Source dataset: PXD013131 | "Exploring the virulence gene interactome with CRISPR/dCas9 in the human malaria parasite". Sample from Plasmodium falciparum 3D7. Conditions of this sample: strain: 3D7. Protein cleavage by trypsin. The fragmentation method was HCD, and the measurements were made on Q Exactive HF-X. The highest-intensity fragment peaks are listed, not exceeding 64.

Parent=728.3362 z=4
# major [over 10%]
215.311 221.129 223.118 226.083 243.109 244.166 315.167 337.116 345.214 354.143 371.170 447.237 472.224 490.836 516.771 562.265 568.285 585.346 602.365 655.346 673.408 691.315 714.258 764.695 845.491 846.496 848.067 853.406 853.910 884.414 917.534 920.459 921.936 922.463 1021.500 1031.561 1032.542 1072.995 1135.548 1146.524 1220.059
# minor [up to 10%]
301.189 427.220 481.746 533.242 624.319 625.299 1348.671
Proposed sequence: NQQTFFSNTHNENNVNTHQYFTPK (99%)
Cleavages seen: 14 of 23 | Protein's organism: Plasmodium falciparum | Order not shown by the fragments: N1-Q2, S7-T9, N11-N13, N14-V15, H18-Q19, Y20-F21, P23-K24
Fragment annotation:
  244.166 y2 +PK
  345.214 y3 +T
  655.346 y5 +YF
  920.459 y7 +HQ
  1021.500 y8 +T
  1135.548 y9 +N
  568.285 y9++
  1348.671 y11 +NV
  853.406 y14++ +NEN
  921.936 y15++ +H
  1072.995 y18++ +SNT
  1146.524 y19++ +F
  764.695 y19+++
  1220.059 y20++ +F
  243.109 b2 +NQ
  371.170 b3 +Q
  472.224 b4 +T
  226.083 b2-NH3
  354.143 b3-NH3
  315.167 int(VNT)
  853.910 y14++ isotope